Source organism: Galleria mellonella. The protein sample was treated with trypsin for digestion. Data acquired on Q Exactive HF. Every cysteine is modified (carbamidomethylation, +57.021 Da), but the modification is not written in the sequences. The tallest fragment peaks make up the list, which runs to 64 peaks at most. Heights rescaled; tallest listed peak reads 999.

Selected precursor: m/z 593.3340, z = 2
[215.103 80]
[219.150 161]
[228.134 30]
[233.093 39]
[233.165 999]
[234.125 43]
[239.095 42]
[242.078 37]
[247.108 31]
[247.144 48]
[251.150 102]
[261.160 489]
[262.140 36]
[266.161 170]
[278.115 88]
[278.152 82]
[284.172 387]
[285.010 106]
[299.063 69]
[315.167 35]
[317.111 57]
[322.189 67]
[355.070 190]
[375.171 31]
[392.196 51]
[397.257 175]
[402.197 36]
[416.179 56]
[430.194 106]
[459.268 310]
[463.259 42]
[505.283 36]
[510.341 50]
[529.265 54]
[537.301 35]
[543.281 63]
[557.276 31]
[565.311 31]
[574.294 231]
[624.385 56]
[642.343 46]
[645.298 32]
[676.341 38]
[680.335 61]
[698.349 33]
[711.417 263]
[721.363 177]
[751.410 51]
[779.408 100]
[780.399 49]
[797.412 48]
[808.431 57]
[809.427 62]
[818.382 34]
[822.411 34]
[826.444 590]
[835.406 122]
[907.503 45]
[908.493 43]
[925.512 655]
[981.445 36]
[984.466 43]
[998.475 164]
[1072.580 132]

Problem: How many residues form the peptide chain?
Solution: It has 10 residues.

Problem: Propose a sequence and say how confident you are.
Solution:
- LFVDSNILHK - 99%

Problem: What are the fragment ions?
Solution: 284.172 -> y_2, 397.257 -> y_3, 510.341 -> y_4, 624.385 -> y_5, 711.417 -> y_6, 826.444 -> y_7, 925.512 -> y_8, 463.259 -> y_8^2, 1072.580 -> y_9, 261.160 -> b_2, 266.161 -> y_2-H2O, 808.431 -> y_7-H2O, 907.503 -> y_8-H2O, 908.493 -> y_8-NH3, 233.165 -> a_2, 215.103 -> int(VD), 219.150 -> int(FV-CO), 228.134 -> int(NI), 247.144 -> int(FV), 251.150 -> int(LH), 315.167 -> int(SNI), 317.111 -> int(DSN), 416.179 -> int(VDSN), 430.194 -> int(DSNI)

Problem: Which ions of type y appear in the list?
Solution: y2, y3, y4, y5, y6, y7, y8 and y9.

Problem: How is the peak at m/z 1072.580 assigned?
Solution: It is y_9 at m/z 1072.580: the last 9 residues (FVDSNILHK), charge 1+.